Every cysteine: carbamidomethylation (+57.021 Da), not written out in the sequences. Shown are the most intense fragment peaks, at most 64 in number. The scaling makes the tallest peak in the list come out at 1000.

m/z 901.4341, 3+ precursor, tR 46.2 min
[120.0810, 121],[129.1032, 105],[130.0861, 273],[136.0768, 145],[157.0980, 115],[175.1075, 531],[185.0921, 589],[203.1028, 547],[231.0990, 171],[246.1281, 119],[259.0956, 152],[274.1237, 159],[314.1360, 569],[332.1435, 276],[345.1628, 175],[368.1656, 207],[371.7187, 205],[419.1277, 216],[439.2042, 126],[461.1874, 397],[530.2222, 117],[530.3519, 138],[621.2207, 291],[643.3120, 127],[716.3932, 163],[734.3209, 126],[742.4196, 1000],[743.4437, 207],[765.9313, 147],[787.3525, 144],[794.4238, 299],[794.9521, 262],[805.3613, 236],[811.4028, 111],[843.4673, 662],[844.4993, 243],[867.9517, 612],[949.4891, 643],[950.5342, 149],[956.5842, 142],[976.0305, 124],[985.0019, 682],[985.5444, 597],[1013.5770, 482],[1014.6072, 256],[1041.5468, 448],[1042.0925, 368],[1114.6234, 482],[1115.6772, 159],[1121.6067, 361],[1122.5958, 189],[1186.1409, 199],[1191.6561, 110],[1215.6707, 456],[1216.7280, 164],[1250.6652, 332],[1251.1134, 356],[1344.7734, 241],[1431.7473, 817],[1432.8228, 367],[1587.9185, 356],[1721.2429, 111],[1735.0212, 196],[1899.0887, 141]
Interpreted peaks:
* 120.0810 = F immonium
* 129.1032 = int GV-CO
* 136.0768 = Y immonium
* 157.0980 = int GV
* 175.1075 = a2
* 185.0921 = b2-H2O
* 203.1028 = b2
* 231.0990 = int TE
* 246.1281 = int CL-CO
* 274.1237 = int CL
* 314.1360 = b3-H2O
* 332.1435 = b3
* 371.7187 = y6^2
* 461.1874 = b4
* 621.2207 = b5
* 742.4196 = y6
* 794.4238 = y15^2
* 843.4673 = y7
* 867.9517 = y16^2
* 949.4891 = y17^2
* 985.0019 = y18^2
* 1013.5770 = y9
* 1041.5468 = y19^2
* 1114.6234 = y10
* 1215.6707 = y11
* 1431.7473 = y13
Rank 1: TTEECLAYFGVSETTGLTPDQVKR
Match confidence: 0.99
Formula: C116H184N30O42S; Calculated monoisotopic mass: 2701.2905 Da; Share of listed intensity explained: 57%; Precursor neutral mass: 2701.280 Da; Order not fixed by the main ion series: G10-V11, S12-E13, G16-L17, P19-R24

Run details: The sample is from Homo sapiens. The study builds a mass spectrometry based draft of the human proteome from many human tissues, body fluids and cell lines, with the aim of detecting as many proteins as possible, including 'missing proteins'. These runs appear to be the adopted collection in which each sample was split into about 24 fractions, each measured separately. The peptides result from digestion with trypsin. Fragmentation method: HCD.